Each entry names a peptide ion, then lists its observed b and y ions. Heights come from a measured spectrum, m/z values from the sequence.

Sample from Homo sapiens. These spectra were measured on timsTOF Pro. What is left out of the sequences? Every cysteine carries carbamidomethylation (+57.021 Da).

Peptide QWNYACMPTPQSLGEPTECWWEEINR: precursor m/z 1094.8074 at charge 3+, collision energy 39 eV
402.246,0.35 [y3]|531.289,0.24 [y4]
592.251,0.53 [b4]|660.331,0.62 [y5]
663.289,0.56 [b5]|760.335,0.82 [y11++]
823.319,0.51 [b6]|824.857,0.94 [y12++]
846.410,0.35 [y6]|954.360,0.10 [b7]
1032.490,0.50 [y7]|1051.412,0.30 [b8]
1065.981,0.70 [y17++]|1152.460,0.68 [b9]
1165.031,0.58 [y19++]|1192.520,0.46 [y8]
1230.552,1.00 [y20++]|1249.513,0.17 [b10]
1310.567,0.69 [y21++]|1321.563,0.18 [y9]
1377.571,0.72 [b11]|1422.611,0.20 [y10]
1519.663,0.39 [y11]

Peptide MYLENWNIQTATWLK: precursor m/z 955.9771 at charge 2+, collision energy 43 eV
260.197,1.00 [y2]|537.238,0.78 [b4]
547.324,0.30 [y4]|618.361,0.54 [y5]
651.281,0.88 [b5]|719.409,0.55 [y6]
837.360,0.63 [b6]|847.467,0.73 [y7]
951.403,0.80 [b7]|960.551,0.36 [y8]
1064.487,0.54 [b8]|1074.594,0.53 [y9]
1192.546,0.21 [b9]

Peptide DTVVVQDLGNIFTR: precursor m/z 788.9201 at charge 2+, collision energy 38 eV
316.150,0.81 [b3]|415.219,0.66 [b4]
514.287,0.66 [b5]|642.346,0.57 [b6]
650.362,0.32 [y5]|707.383,0.17 [y6]
757.373,1.00 [b7]|820.468,0.60 [y7]
935.495,0.31 [y8]|1063.553,0.31 [y9]
1162.621,0.20 [y10]|1261.690,0.43 [y11]
1360.758,0.28 [y12]

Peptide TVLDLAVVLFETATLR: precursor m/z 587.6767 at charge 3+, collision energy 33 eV
389.251,0.81 [y3]|460.288,0.74 [y4]
542.318,0.89 [b5]|561.336,0.96 [y5]
613.356,0.95 [b6]|690.378,1.00 [y6]
712.424,0.75 [b7]|811.492,0.91 [b8]
837.446,0.63 [y7]

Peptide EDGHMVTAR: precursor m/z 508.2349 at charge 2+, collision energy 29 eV
347.204,0.74 [y3]|439.157,0.45 [b4]
446.272,1.00 [y4]|577.313,0.69 [y5]
714.372,0.59 [y6]|841.351,0.30 [b8]
886.420,0.37 [y8]

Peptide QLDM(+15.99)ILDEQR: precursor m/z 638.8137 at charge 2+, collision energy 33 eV
303.178,0.29 [y2]|357.177,0.54 [b3]
432.220,0.20 [y3]|547.247,0.53 [y4]
617.296,0.48 [b5]|660.331,0.71 [y5]
773.415,1.00 [y6]|920.451,0.39 [y7]
1035.478,0.42 [y8]

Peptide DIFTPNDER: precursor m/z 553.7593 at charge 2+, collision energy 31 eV
229.118,0.49 [b2]|419.188,0.32 [y3]
533.231,0.40 [y4]|630.284,0.47 [y5]
731.332,0.55 [y6]|878.400,1.00 [y7]

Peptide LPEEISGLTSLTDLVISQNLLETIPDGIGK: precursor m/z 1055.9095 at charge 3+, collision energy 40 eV
469.229,0.23 [b4]|489.267,0.29 [y5]
582.313,0.21 [b5]|586.320,1.00 [y6]
669.345,0.30 [b6]|699.385,0.36 [y13++]
699.404,0.17 [y7]|726.367,0.23 [b7]
742.901,0.31 [y14++]|799.443,0.44 [y15++]
800.451,0.23 [y8]|839.451,0.27 [b8]
929.494,0.27 [y9]|940.499,0.35 [b9]
1013.557,0.30 [y19++]|1042.578,0.11 [y10]
1113.615,0.29 [y21++]|1155.662,0.12 [y11]
1356.689,0.24 [b13]|1397.763,0.31 [y13]
1568.842,0.46 [b15]

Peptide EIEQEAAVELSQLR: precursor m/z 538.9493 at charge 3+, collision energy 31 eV
372.177,0.37 [b3]|416.262,0.52 [y3]
500.235,0.16 [b4]|503.294,1.00 [y4]
616.378,0.59 [y5]|622.336,0.57 [y11++]
629.278,0.44 [b5]|700.315,0.34 [b6]
745.420,0.52 [y6]|771.352,0.42 [b7]
844.489,0.45 [y7]|870.420,0.26 [b8]
915.526,0.73 [y8]|986.563,0.25 [y9]

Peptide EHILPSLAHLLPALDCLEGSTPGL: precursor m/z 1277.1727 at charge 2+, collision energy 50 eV
380.193,0.70 [b3]|387.224,0.57 [y4]
493.277,0.53 [b4]|773.404,0.40 [y8]
790.446,0.66 [b7]|1224.710,0.27 [b11]
1329.635,1.00 [y13]

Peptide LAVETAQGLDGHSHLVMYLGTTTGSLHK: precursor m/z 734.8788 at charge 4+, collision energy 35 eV
284.172,0.64 [y2]|372.206,0.21 [y7++]
397.256,0.53 [y3]|413.239,0.61 [b4]
422.730,0.64 [y8++]|514.287,0.06 [b5]
541.309,0.35 [y5]|642.357,0.49 [y6]
704.369,0.05 [y13++]|708.847,0.61 [b14++]
713.383,0.31 [b7]|743.405,0.57 [y7]
765.389,0.41 [b15++]|770.404,0.30 [b8]
814.923,0.48 [b16++]|844.452,0.48 [y8]
883.488,0.46 [b9]|901.474,1.00 [y9]
961.975,0.62 [b18++]|1014.558,0.53 [y10]
1018.517,0.49 [b19++]|1027.510,0.29 [y19++]
1097.552,0.67 [b21++]|1112.563,0.38 [y21++]
1177.621,0.32 [y11]|1198.599,0.28 [b23++]
1262.634,0.37 [y24++]|1279.628,0.52 [b13]
1308.662,0.57 [y12]|1327.168,0.32 [b26++]

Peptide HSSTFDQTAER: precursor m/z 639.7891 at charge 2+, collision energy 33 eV
375.199,0.93 [y3]|604.305,1.00 [y5]
675.273,0.27 [b6]|967.448,0.34 [y8]
1054.480,0.71 [y9]|1141.512,0.50 [y10]